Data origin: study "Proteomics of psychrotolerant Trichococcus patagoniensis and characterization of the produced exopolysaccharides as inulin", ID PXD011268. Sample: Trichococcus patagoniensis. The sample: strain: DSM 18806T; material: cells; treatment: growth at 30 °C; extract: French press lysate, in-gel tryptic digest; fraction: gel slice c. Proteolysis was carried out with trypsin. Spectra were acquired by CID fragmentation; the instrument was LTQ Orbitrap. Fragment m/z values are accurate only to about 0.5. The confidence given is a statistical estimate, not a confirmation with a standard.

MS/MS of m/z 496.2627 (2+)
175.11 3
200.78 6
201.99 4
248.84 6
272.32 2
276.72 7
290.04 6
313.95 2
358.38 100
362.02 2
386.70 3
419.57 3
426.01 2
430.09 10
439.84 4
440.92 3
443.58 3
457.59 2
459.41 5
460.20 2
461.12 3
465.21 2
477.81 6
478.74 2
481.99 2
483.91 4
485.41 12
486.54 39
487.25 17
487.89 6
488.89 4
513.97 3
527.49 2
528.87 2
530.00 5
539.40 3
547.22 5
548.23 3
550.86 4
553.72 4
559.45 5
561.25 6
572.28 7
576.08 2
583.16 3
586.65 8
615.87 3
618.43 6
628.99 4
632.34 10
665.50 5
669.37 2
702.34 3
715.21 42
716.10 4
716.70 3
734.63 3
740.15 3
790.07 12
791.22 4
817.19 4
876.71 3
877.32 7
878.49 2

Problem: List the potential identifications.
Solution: LYPAKEDR
Probability correct: 0.99

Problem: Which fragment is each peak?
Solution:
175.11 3 y1
200.78 6 none
201.99 4 none
248.84 6 none
272.32 2 none
276.72 7 none
290.04 6 y2
313.95 2 none
358.38 100 y6^2+
362.02 2 none
386.70 3 none
419.57 3 none
426.01 2 none
430.09 10 none
439.84 4 none
440.92 3 none
443.58 3 none
457.59 2 none
459.41 5 none
460.20 2 none
461.12 3 none
465.21 2 none
477.81 6 none
478.74 2 none
481.99 2 none
483.91 4 none
485.41 12 none
486.54 39 none
487.25 17 precursor-H2O^2+
487.89 6 none
488.89 4 none
513.97 3 none
527.49 2 none
528.87 2 none
530.00 5 none
539.40 3 none
547.22 5 y4
548.23 3 none
550.86 4 none
553.72 4 none
559.45 5 none
561.25 6 none
572.28 7 none
576.08 2 none
583.16 3 none
586.65 8 none
615.87 3 none
618.43 6 none
628.99 4 none
632.34 10 none
665.50 5 none
669.37 2 none
702.34 3 b6
715.21 42 y6
716.10 4 y6 M+1
716.70 3 none
734.63 3 none
740.15 3 none
790.07 12 none
791.22 4 none
817.19 4 b7
876.71 3 none
877.32 7 none
878.49 2 none